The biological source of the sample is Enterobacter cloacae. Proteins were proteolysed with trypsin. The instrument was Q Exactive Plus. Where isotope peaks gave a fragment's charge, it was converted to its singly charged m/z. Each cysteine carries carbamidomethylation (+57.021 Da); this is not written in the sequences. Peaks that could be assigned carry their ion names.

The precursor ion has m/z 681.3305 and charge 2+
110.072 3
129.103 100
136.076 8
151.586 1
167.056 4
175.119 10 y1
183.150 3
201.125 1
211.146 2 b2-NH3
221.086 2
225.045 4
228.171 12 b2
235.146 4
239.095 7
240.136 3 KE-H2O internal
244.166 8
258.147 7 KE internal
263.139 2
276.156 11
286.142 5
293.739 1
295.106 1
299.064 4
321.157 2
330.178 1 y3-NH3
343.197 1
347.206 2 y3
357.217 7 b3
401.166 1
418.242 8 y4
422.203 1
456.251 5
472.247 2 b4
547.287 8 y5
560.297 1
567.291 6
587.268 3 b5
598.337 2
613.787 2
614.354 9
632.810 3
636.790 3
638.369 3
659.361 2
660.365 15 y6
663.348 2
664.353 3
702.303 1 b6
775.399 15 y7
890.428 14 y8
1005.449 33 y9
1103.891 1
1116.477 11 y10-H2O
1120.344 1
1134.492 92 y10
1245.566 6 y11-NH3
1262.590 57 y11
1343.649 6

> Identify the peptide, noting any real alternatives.
- VKEDDDIEAATR (confidence 99%)

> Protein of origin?
PTS system mannitol-specific EIICBA component (N5E88_15590, A0A421IJF2), residues 339 to 350 (other genes whose proteins hold it: 11).

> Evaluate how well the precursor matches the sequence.
Theoretical m/z 681.3308; mass error -0.4 ppm.